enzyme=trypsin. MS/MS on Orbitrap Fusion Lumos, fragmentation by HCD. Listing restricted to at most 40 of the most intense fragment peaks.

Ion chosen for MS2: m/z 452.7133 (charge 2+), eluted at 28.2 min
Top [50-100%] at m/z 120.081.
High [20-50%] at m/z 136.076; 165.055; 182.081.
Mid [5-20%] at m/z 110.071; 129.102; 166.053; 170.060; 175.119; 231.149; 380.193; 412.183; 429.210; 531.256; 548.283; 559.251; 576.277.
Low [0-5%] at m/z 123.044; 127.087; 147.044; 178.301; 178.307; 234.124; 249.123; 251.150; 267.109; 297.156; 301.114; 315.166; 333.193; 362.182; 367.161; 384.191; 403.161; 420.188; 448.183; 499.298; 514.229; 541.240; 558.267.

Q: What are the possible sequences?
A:
1. KGENFFY [highly likely]

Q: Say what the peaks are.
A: 120.081 imm(F), 136.076 imm(Y), 182.081 y1, 297.156 b3-H2O, 301.114 internal GEN, 315.166 b3, 412.183 b4-NH3, 429.210 b4, 448.183 internal GENF, 548.283 a5, 558.267 b5-H2O, 559.251 b5-NH3, 576.277 b5

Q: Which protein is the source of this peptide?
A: Cryptocyanin (O3P69_003807, A0AAW0UFM7), residues 257 to 263; number of other genes with the same peptide: 5.

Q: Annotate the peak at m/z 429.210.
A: For m/z 429.210, the assignment is b4: the first 4 residues (KGEN), charge 1+.

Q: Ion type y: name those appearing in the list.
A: y1.

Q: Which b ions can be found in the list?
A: b3, b4 and b5.